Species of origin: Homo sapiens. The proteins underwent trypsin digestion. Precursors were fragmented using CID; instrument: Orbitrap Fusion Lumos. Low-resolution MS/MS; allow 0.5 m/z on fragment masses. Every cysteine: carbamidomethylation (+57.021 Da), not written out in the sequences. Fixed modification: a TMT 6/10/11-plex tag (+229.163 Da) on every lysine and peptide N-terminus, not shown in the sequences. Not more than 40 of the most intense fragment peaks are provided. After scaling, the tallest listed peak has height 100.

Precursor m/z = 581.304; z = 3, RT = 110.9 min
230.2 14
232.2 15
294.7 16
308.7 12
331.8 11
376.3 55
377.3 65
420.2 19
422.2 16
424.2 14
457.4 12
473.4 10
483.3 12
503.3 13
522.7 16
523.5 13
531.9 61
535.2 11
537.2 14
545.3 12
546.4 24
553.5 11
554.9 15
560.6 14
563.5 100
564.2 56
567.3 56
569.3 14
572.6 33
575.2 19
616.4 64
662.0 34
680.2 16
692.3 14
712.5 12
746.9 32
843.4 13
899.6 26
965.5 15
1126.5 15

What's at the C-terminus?
Residue: arginine (R).

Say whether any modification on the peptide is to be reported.
Yes, as follows: oxidation on M8.

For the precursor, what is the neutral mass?
It is 1740.890 Da, since (m/z − 1.00728) × 3 gives that value.

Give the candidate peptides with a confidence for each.
CIIPWYIM(ox)TSGR
Probability: 0.99

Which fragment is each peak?
232.2 y2
331.8 y6-H2O++
420.2 y4
422.2 y7++
503.3 b2
531.9 b6++
554.9 y9-H2O++
563.5 y9++
567.3 y5
616.4 b3
662.0 b8++
680.2 y6
712.5 b9++
746.9 b10-H2O++
843.4 y7
899.6 b5
1126.5 y9

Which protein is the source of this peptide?
UDP-N-acetylhexosamine pyrophosphorylase (UAP1, Q16222), residues 158 to 169.

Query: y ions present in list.
y2, y4, y5, y6, y7 and y9.